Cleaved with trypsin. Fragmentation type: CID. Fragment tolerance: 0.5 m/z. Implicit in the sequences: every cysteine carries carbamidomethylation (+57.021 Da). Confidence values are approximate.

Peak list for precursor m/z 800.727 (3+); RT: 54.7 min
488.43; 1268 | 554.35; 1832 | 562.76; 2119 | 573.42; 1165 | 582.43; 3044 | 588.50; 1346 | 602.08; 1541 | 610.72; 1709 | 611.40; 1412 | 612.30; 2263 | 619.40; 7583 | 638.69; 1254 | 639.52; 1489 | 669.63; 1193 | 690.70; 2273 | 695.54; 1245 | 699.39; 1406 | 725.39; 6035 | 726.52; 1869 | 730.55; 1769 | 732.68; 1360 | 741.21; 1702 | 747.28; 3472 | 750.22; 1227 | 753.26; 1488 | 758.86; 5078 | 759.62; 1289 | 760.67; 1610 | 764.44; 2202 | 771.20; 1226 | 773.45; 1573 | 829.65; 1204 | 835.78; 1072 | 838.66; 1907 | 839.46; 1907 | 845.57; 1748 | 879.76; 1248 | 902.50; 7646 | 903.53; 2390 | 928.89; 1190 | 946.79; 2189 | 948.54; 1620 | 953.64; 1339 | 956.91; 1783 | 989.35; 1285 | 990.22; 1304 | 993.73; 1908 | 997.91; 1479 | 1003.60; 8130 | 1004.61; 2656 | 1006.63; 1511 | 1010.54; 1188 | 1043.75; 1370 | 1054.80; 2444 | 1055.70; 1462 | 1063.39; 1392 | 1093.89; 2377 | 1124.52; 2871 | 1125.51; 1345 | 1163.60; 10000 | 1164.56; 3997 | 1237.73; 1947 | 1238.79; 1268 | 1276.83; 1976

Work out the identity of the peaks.
488.43 y4 | 730.55 y6 +LE | 845.57 y7 +D | 902.50 y8 +G | 1003.60 y9 +T | 1163.60 y10 +C | 582.43 y10^2 | 838.66 y15^2 | 612.30 b5 | 725.39 b6 +I | 839.46 b7 +N | 1010.54 b9 +NG | 1124.52 b10 +N | 562.76 b10^2 | 1237.73 b11 +I | 619.40 b11^2 | 699.39 b12^2 +C | 956.91 b17^2 | 1006.63 b18^2 +V | 726.52 b6 iso1 | 903.53 y8 iso1 | 1004.61 y9 iso1 | 1125.51 b10 iso1 | 1164.56 y10 iso1 | 1238.79 b11 iso1

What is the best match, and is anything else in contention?
AHQQFINNGNICTGDLEVIEK (0.99)